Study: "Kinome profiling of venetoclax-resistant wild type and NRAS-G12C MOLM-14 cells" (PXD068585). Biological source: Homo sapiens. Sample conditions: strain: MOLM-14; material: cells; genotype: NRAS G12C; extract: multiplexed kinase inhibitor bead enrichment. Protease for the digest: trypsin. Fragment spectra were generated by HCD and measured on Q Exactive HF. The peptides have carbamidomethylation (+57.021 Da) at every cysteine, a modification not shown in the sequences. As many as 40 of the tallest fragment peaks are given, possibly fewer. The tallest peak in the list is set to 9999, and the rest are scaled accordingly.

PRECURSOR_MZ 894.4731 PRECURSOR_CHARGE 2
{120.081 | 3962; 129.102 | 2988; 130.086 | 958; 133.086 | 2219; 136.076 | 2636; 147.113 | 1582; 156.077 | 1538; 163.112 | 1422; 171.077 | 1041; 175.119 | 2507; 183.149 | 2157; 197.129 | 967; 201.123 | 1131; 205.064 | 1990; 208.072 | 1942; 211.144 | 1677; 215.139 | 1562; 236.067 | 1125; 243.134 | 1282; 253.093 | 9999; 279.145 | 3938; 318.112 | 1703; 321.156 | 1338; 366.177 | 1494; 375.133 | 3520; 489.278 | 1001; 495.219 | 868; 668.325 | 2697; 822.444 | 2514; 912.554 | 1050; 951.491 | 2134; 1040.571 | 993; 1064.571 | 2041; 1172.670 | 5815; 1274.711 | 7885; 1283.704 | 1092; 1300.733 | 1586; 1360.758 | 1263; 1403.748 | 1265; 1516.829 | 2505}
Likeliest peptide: [+42.0106]-QM[+15.9949]GLQPYPEILVVSR
Match confidence: 0.90
Close rivals: none close
Elemental formula: C80H130N20O24S; Calculated monoisotopic mass: 1786.9288 Da; Share of listed intensity explained: 23%; Protein: Receptor-interacting serine/threonine-protein kinase 2 (RIPK2, O43353); Position in protein: 514-528; Observed mass: 1786.932 Da; Order not fixed by the main ion series: P6-Y7, P8-S14
Peak labels:
175.119,y_1
912.554,y_8
1172.670,y_10
1300.733,y_11
171.077,b_1
318.112,b_2
375.133,b_3
1283.704,y_11-NH3
136.076,immonium Y